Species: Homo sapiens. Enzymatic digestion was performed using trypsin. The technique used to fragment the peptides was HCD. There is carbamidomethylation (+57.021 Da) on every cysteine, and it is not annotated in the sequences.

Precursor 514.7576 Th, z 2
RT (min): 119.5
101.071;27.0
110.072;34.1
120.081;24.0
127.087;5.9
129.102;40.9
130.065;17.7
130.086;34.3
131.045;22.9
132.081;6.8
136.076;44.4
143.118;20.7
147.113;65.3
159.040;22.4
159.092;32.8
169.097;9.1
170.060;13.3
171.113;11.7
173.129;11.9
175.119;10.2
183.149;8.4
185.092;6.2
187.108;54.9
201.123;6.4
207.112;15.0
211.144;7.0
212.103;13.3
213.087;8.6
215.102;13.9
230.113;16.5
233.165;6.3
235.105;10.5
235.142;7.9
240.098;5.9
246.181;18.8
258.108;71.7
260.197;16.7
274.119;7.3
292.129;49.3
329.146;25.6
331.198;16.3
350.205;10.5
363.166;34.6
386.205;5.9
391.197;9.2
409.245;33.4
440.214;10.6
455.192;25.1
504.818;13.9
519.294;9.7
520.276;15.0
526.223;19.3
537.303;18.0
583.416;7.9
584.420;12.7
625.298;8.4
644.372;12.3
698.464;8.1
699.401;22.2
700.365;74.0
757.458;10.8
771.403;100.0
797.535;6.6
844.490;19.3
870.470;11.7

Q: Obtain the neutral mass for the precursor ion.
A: Taking the proton mass 1.00728 off the m/z and then multiplying by 2 gives 1027.501 Da.

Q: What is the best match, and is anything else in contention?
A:
1. (+43.01)-DVAYQYVK 0.99

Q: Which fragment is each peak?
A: 147.113 (y1), 246.181 (y2), 409.245 (y3), 537.303 (y4), 700.365 (y5), 771.403 (y6), 386.205 (y6(2+)), 870.470 (y7), 159.040 (b1), 258.108 (b2), 329.146 (b3), 129.102 (y1-H2O), 130.086 (y1-NH3), 519.294 (y4-H2O), 520.276 (y4-NH3), 240.098 (b2-H2O), 131.045 (a1), 230.113 (a2), 143.118 (int(VA-CO)), 171.113 (int(VA)), 207.112 (int(AY-CO)), 235.105 (int(AY)), 292.129 (int(YQ)), 363.166 (int(AYQ)), 391.197 (int(QYV)), 455.192 (int(YQY)), 101.071 (imm Q), 136.076 (imm Y)

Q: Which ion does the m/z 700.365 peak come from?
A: Peak m/z 700.365 -> y5: the last 5 residues (YQYVK), charge 1+.